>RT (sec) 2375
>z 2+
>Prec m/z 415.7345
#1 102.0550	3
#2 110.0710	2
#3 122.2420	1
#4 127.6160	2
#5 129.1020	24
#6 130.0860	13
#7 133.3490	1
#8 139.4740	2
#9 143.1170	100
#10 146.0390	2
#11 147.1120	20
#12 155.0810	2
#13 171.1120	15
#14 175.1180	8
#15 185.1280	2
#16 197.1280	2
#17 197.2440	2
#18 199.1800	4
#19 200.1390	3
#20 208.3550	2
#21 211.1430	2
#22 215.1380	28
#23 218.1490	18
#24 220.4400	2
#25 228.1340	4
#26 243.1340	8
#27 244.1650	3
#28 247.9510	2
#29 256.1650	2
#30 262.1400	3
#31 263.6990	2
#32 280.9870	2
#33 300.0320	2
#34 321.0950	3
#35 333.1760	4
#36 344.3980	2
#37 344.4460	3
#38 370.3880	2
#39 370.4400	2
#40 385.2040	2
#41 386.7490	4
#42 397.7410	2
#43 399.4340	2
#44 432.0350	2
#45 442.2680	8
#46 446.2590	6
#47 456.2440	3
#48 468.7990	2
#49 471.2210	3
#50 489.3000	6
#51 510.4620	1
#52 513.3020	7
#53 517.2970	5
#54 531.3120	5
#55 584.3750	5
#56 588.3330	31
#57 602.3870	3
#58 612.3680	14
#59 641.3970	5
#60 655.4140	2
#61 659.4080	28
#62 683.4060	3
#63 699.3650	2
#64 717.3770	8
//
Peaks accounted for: imm. E = 102.06; y1-H2O = 129.10; y1-NH3 = 130.09; y1 = 147.11; a2 = 215.14; b2 = 243.13; AAL internal = 256.17; y2 = 262.14; y3 = 333.18; b4 = 385.20; y4 = 446.26; y5 = 517.30; y6 = 588.33; y7-H2O = 699.37; y7 = 717.38
Assignment: IEAALADK [secure]
Chemical formula: C36H63N9O13 | Error: -0.1 ppm | Matched intensity: 35% | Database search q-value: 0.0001 | Residues whose order the peaks leave open: none

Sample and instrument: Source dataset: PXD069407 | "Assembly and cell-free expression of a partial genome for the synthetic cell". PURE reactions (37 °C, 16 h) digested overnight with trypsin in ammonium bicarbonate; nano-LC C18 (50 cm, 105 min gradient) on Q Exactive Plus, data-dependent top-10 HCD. The sample: material: cell-free expression reaction (PURE system); time: 16 h at 37 °C; extract: tryptic digest. Digested with trypsin.